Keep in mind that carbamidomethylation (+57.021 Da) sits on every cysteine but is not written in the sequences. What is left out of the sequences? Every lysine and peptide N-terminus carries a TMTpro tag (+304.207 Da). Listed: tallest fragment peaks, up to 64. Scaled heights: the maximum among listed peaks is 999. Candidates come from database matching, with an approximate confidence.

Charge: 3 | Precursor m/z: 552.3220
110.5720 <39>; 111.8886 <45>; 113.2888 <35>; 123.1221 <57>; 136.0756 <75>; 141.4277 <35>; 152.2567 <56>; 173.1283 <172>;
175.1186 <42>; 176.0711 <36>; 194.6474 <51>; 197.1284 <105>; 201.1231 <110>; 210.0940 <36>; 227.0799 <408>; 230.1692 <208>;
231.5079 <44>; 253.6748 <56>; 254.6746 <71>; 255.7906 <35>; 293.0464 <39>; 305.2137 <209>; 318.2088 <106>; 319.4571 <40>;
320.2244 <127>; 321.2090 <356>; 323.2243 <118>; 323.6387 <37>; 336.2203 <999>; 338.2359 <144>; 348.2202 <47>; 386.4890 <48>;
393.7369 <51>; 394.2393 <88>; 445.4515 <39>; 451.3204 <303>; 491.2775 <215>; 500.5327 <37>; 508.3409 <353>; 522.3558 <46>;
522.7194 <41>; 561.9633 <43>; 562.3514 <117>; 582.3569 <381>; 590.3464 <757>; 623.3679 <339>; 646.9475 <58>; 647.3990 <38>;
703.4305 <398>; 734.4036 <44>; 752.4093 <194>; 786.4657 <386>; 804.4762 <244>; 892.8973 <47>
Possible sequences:
1) EGVITVEDGK: confident, 99%
Mods: only the fixed ones
Formula: C60[13C]14H125N13[15N]4O24
Calculated monoisotopic mass: 1653.9434 Da
Mass error: +0.4 ppm
Cleavages seen: 8 of 9
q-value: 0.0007
Observed mass: 1653.944 Da
Residues whose order the peaks leave open: E1-G2
Explained peaks:
590.3464 b3
703.4305 b4
786.4657 b5-H2O
508.3409 y2
623.3679 y3
451.3204 y1
804.4762 b5
491.2775 b2
305.2137 tag ion
752.4093 y4
173.1283 internal-TV-CO
562.3514 a3
201.1231 internal-TV
254.6746 y2++
734.4036 y4-H2O

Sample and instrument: The protein sample was treated with trypsin for digestion. Source instrument: Orbitrap Exploris 480. The software merged each recognised isotope cluster into one peak at charge 1.